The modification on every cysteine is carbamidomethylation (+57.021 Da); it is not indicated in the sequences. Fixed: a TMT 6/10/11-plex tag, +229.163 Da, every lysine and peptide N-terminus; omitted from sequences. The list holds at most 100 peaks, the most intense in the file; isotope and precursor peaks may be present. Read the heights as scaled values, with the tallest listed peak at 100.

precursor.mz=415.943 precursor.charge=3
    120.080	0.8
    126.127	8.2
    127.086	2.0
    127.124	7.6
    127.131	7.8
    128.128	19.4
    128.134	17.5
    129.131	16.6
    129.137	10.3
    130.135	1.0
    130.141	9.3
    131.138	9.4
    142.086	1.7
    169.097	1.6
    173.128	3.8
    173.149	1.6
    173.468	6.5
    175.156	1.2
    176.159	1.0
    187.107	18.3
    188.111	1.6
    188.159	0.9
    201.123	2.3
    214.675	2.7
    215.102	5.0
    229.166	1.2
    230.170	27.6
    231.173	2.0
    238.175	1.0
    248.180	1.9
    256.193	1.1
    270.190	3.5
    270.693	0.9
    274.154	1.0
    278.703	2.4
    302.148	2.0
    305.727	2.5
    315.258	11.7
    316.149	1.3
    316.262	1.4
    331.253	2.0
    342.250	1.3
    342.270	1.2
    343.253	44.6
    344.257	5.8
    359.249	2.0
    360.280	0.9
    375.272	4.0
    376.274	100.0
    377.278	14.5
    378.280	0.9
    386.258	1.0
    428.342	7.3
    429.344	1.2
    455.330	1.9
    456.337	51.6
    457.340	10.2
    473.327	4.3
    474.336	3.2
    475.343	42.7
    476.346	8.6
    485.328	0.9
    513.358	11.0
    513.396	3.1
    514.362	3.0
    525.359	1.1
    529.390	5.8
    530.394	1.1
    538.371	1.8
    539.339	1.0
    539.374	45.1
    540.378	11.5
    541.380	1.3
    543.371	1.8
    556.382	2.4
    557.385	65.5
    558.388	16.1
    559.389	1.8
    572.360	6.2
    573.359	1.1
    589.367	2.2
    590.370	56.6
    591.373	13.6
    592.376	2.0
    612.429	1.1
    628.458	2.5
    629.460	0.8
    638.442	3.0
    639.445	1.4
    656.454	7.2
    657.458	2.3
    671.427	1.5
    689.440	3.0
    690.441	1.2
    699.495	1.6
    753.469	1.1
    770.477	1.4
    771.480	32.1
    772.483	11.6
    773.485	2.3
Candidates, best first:
* LITVDVK (secure, 99%)
Mods: only the fixed ones | Molecular formula: C52[13C]8H106N10[15N]2O15 | Calculated mass: 1244.8110 Da | Explained intensity: 90% | Backbone bonds with an ion: 6 of 6 | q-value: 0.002
Assignments: reporter = 126.13, reporter = 127.12, reporter = 127.13, reporter = 128.13, reporter = 128.13, reporter = 129.13, reporter = 129.14, reporter = 130.14, reporter = 130.14, reporter = 131.14, int. TV-CO = 173.13, int. VD-CO = 187.11, int. VD-CO iso1 = 188.11, int. TV = 201.12, int. VD = 215.10, whole tag = 230.17, whole tag iso1 = 231.17, y2(2+) = 238.18, a1 = 315.26, int. TVD = 316.15, a1 iso1 = 316.26, b1 = 343.25, b1 iso1 = 344.26, y1-NH3 = 359.25, y1 = 376.27, y1 iso1 = 377.28, y1 iso2 = 378.28, a2 = 428.34, a2 iso1 = 429.34, b2 = 456.34, b2 iso1 = 457.34, y2 = 475.34, y2 iso1 = 476.35, a3 = 529.39, a3 iso1 = 530.39, b3-H2O = 539.37, b3-H2O iso1 = 540.38, b3-H2O iso2 = 541.38, b3 = 557.39, b3 iso1 = 558.39, b3 iso2 = 559.39, y3-H2O = 572.36, y3-H2O iso1 = 573.36, y3 = 590.37, y3 iso1 = 591.37, y3 iso2 = 592.38, a4 = 628.46, a4 iso1 = 629.46, b4-H2O = 638.44, b4-H2O iso1 = 639.45, b4 = 656.45, b4 iso1 = 657.46, y4-H2O = 671.43, y4 = 689.44, y4 iso1 = 690.44, b5-H2O = 753.47, b5 = 771.48, b5 iso1 = 772.48, b5 iso2 = 773.49

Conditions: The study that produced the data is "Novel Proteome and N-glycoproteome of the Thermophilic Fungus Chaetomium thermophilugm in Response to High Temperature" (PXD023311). Sample species: Thermochaetoides thermophila. The sample: strain: CGMCC 3.17990; material: mycelium; medium: CCM medium; time: 3 days growth; temperature: 30, 50 and 55 °C mixed in one TMT set; fraction: 13. enzyme=trypsin. Fragmentation: HCD; instrument: Q Exactive Plus.